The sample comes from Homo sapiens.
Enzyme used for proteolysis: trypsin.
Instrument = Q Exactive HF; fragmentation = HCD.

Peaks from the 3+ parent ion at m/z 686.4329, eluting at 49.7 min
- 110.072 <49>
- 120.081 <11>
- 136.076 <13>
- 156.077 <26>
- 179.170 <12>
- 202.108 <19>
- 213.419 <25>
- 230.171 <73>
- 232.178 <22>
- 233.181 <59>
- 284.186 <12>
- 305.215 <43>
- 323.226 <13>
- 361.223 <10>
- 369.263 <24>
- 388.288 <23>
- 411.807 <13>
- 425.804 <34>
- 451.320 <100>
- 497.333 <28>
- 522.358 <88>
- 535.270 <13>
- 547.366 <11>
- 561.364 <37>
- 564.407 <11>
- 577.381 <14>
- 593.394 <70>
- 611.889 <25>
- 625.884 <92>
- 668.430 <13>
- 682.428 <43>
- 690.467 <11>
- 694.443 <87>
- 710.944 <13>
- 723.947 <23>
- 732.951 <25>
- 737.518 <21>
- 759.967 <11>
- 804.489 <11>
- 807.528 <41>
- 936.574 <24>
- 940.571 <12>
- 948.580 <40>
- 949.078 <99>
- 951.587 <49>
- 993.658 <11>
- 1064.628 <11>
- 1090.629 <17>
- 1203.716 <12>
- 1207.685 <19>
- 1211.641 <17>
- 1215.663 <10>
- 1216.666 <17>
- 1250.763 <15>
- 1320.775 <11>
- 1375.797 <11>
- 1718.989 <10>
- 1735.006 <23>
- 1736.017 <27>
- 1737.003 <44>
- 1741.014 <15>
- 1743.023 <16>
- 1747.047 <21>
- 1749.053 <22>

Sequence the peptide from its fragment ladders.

Given a precursor m/z of 686.4329 and a charge of 3+, the neutral mass equals 2056.277 Da.

y ladder (C-terminus first), start = water + proton (19.018):
y1 451.320: +432.302 = K(+304.21)
y2 522.358: +71.038 = A
y3 593.394: +71.036 = A
y4 694.443: +101.049 = T
y5 807.528: +113.085 = L/I
y6 936.574: +129.046 = E
y7 1064.628: +128.054 = Q
y8 1207.685: +143.057 = E(+14.02)
y9 1320.775: +113.090 = L/I
Gap between the last y ion and the whole peptide (MH+): 736.51 = K(+304.21) with the terminal +304.21

b ladder as read from the N-terminus, with a proton (1.007) as the base:
b1 737.518: +736.511 = K(+304.21) with the terminal +304.21
b ion 993.658: +256.140 = unidentified residues
b ion 1250.763: +257.105 = a gap (could be A + W, or E + Q, in either order)

Match: [TMTpro]-K[TMTpro]IE[Methyl]QELTAAK[TMTpro], calculated mass 2056.271 Da. Telling L from I takes more than these masses.

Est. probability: 0.90
What each peak is:
- 305.215: whole tag
- 369.263: b1++
- 425.804: b2++
- 451.320: y1+
- 497.333: b3++
- 522.358: y2+
- 561.364: b4++
- 593.394: y3+
- 625.884: b5++
- 682.428: b6++
- 694.443: y4+
- 723.947: b7-H2O++
- 732.951: b7++
- 737.518: b1+
- 807.528: y5+
- 936.574: y6+
- 993.658: b3+
- 1064.628: y7+
- 1207.685: y8+
- 1250.763: b5+
- 1320.775: y9+